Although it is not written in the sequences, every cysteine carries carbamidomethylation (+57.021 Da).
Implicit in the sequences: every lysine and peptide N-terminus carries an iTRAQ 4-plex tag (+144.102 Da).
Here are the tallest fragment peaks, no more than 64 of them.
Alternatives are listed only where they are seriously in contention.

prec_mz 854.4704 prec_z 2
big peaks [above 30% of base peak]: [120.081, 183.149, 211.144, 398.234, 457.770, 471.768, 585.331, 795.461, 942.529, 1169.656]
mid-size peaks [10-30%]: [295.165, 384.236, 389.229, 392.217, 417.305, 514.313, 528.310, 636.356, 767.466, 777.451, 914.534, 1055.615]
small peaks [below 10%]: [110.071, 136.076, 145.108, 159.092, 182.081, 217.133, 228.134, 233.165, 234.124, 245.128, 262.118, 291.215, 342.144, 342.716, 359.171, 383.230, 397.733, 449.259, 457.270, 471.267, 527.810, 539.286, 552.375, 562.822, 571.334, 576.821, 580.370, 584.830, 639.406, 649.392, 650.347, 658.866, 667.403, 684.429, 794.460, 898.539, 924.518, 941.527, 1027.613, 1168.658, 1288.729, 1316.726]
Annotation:
- y1, 182.08
- y2, 295.17
- y3, 392.22
- y4, 539.29
- b1, 417.31
- b2, 580.37
- b3, 667.40
- b4, 795.46
- b5, 942.53
- b5^2+, 471.77
- b6, 1055.62
- b6^2+, 528.31
- b7, 1169.66
- b7^2+, 585.33
- b8, 1316.73
- b8^2+, 658.87
- b3-18, 649.39
- b4-18, 777.45
- b5-18, 924.52
- b7-17^2+, 576.82
- b8-17^2+, 650.35
- a2, 552.38
- a3, 639.41
- a4, 767.47
- a5, 914.53
- a6, 1027.61
- a8, 1288.73
- internal PI-28, 183.15
- internal PI, 211.14
- internal FP-28, 217.13
- internal IN, 228.13
- internal NF-28, 234.12
- internal FP, 245.13
- internal NF, 262.12
- internal NFP, 359.17
- immonium F, 120.08
- immonium Y, 136.08
- cleaved tag, 145.11
Match: KYSQFINFPIY
Confidence: very high
Could also be: none close
Modified residues: only the fixed ones
Chemical formula: C79[13C]6H122N16[15N]2O19
Calculated monoisotopic mass: 1706.9276 Da
Precursor error: -0.8 ppm
From protein: Endoplasmin (Hsp90b1, P08113)
Protein's organism: Mus musculus
Precursor neutral mass: 1706.926 Da

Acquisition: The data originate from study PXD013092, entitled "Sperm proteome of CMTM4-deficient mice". The biological source of the sample is Mus musculus. Experimental condition: material: sperm; itraq mix: Cmtm4 knockout and wild type. Digestion of the proteins employed trypsin. Instrument = Q Exactive.